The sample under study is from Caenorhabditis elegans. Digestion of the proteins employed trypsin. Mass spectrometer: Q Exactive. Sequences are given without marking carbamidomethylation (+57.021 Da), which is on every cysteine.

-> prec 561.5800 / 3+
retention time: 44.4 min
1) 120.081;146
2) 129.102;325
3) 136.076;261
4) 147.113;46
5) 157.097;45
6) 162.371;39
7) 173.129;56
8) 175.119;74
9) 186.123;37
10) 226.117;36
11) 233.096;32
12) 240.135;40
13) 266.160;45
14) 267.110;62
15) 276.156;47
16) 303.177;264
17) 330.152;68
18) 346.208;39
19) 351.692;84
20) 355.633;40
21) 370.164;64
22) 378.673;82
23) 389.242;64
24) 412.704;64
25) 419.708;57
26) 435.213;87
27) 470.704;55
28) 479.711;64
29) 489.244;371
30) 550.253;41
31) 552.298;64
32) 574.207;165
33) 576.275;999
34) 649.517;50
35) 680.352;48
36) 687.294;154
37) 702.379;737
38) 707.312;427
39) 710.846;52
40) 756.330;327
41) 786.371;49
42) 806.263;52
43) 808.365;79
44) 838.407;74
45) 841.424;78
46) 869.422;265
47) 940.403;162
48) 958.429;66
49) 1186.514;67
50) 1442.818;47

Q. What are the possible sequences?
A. FCHELSTTMSGEQR - confident

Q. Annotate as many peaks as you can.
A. y1 175.12, y2 303.18, y4 489.24, y5 576.28, y6 707.31, y7 808.37, b4 574.21, b5 687.29, b8-H2O++ 479.71, internal TM 233.10, internal HE 267.11, F immonium 120.08

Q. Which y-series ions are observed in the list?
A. y1, y2, y4, y5, y6 and y7.